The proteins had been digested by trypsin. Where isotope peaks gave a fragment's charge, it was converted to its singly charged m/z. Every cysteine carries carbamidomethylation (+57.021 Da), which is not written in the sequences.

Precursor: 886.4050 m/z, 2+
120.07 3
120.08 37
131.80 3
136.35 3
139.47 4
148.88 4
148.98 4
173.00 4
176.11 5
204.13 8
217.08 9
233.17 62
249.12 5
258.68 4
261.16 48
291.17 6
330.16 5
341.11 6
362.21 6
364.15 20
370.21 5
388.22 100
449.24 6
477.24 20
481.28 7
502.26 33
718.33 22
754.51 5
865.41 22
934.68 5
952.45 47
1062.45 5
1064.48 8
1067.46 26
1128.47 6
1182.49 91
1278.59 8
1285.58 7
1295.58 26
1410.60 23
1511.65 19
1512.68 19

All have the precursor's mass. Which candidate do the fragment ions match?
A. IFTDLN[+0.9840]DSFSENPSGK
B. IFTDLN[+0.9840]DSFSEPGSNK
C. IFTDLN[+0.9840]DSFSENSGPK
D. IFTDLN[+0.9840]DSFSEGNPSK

The answer is A. For the b and y ions, the match counts are 15 for A, 12 for B, 13 for C and 12 for D.

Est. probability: 99%
Assignments:
m/z 204.13: y2
m/z 291.17: y3
m/z 388.22: y4
m/z 502.26: y5
m/z 718.33: y7
m/z 865.41: y8
m/z 952.45: y9
m/z 1067.46: y10
m/z 1182.49: y11
m/z 1295.58: y12
m/z 1410.60: y13
m/z 1511.65: y14
m/z 261.16: b2
m/z 362.21: b3
m/z 477.24: b4
m/z 370.21: y4-H2O
m/z 233.17: a2
m/z 449.24: a4
m/z 217.08: internal TD
m/z 249.12: internal FT
m/z 330.16: internal TDL
m/z 364.15: internal FTD
m/z 120.08: imm(F)